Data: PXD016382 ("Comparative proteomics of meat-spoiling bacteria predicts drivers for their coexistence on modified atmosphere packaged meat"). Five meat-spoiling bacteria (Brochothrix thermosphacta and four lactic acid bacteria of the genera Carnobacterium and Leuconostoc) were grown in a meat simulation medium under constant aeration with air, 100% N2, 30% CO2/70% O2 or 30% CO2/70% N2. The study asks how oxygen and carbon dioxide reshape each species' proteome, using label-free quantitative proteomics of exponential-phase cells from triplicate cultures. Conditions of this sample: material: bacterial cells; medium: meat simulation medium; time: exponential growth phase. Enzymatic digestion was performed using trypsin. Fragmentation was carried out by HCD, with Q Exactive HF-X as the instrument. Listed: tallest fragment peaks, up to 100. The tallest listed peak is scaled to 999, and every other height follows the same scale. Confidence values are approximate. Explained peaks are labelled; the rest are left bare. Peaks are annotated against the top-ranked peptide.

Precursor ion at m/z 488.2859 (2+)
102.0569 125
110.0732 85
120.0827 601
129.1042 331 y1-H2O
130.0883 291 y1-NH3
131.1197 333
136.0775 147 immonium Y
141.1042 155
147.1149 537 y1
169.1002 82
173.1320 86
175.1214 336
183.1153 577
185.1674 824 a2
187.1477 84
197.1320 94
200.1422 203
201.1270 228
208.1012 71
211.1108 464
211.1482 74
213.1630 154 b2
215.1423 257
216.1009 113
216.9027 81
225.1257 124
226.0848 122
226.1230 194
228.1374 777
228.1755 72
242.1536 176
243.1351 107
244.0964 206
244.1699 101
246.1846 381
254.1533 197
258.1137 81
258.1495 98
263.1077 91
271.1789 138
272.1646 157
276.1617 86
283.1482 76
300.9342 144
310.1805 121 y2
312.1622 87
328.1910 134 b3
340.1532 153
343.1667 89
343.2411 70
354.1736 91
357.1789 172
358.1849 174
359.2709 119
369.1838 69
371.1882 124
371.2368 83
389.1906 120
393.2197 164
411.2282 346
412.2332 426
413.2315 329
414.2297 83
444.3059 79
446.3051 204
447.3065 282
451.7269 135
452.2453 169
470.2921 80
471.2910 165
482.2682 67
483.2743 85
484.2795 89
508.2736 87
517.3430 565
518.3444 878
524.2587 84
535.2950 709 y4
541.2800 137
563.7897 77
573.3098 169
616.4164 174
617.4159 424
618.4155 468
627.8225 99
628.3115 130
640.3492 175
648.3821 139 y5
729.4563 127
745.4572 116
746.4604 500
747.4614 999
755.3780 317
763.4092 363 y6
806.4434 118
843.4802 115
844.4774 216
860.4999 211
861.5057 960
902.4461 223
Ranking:
* LVDIPQYK (very strong)
Formula: C46H74N10O13
Calculated mass: 974.5437 Da
Neutral mass: 974.557 Da
Residues whose order the peaks leave open: L1-V2, P5-Q6